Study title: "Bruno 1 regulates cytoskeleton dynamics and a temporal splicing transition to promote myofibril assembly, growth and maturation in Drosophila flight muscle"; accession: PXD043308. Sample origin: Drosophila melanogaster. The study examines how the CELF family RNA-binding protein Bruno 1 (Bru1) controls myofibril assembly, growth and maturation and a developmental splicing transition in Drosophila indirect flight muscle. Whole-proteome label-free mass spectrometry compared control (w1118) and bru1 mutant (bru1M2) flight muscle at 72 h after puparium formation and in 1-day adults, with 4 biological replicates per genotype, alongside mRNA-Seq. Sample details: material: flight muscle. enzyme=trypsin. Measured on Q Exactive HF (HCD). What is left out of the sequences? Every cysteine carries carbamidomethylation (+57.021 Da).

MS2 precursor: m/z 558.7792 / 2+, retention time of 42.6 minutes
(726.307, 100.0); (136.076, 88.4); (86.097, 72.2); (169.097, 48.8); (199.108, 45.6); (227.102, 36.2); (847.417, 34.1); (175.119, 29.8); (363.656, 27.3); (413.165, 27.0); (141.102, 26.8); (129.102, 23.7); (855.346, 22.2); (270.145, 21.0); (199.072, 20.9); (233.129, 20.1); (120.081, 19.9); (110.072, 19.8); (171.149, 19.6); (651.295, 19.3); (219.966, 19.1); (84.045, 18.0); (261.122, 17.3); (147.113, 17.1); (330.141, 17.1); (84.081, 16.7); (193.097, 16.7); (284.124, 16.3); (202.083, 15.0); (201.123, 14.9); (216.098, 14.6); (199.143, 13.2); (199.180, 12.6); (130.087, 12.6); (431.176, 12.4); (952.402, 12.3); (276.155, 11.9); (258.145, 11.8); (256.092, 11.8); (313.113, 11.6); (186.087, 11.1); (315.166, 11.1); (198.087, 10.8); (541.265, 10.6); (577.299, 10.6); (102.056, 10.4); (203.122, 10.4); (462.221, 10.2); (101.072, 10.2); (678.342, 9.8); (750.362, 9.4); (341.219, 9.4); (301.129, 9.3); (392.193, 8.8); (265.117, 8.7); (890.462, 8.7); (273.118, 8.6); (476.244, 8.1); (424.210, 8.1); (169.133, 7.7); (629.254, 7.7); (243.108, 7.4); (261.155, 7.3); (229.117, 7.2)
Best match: PATPVGMAMGGK (confident, 99%)
Elemental formula: C47H81N13O14S2 | Monoisotopic mass: 1115.5467 Da | Share of listed intensity explained: 21% | Cleavages seen: 7 of 11 | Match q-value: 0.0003 | Protein's organism: Drosophila melanogaster | Observed mass: 1115.544 Da | Stretches of unproven order: P1-A2, G6-A8
Peak annotations:
| m/z | ion |
|---|---|
| 147.113 | y1 |
| 261.155 | y3 |
| 392.193 | y4 |
| 651.295 | y7 |
| 750.362 | y8 |
| 847.417 | y9 |
| 424.210 | y9^2 |
| 169.097 | b2 |
| 270.145 | b3 |
| 129.102 | y1-H2O |
| 130.087 | y1-NH3 |
| 141.102 | a2 |
| 84.081 | imm(K-NH3) |